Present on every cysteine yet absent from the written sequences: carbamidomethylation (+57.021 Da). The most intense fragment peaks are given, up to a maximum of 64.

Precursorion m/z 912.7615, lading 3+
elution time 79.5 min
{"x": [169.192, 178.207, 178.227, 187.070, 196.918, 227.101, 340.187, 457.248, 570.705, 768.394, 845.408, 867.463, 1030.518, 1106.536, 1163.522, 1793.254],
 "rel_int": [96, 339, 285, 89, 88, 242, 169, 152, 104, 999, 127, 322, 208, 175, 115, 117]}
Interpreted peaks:
457.248  y3
768.394  y6
867.463  y7
1030.518  y8
187.070  b2
227.101  internal-PE
340.187  internal-PEL
Peptide matches:
1. DAPELGYAK[+114.0429]ESSSEQYVPDVFYK 0.60
Neutral mass: 2735.263 Da

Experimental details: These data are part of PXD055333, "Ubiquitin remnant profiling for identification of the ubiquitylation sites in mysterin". The sample was obtained from Homo sapiens. Conditions of this sample: strain: HEK293T; material: cells; extract: K-ε-GG ubiquitin remnant peptide enrichment. The peptides result from digestion with trypsin. Fragmentation was carried out by HCD, with Orbitrap Fusion Lumos as the instrument.